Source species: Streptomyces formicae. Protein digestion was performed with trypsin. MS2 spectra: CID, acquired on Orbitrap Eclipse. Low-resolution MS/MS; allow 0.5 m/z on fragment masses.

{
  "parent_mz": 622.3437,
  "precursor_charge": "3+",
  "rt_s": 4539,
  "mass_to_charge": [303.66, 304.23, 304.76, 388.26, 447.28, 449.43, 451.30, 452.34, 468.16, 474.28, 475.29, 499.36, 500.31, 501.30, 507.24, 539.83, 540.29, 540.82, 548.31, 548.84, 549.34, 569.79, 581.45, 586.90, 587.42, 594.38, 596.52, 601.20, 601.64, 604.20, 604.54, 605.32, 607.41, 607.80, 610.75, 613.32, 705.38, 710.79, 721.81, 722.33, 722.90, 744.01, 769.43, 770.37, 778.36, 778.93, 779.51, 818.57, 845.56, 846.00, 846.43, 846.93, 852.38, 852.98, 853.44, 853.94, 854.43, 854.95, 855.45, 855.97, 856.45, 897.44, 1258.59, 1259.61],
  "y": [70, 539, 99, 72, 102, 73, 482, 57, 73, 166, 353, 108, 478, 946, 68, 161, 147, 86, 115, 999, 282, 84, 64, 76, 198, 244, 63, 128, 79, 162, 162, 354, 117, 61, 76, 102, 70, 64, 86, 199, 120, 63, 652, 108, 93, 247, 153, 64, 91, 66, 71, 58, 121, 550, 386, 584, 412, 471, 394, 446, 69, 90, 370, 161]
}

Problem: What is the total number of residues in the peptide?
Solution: It contains 9 residues.

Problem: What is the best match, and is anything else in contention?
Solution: (+304.21)-YWDQFVDK(+304.21)R (95%)

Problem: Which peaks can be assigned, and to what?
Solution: 304.23 = y2++; 449.43 = b4++; 468.16 = b1; 539.83 = y6-H2O++; 548.84 = y6++; 607.41 = y2; 705.38 = y3-NH3; 722.33 = y3; 769.43 = b3; 770.37 = b3 isotope; 846.00 = b8++; 897.44 = b4; 1258.59 = b7; 1259.61 = b7 isotope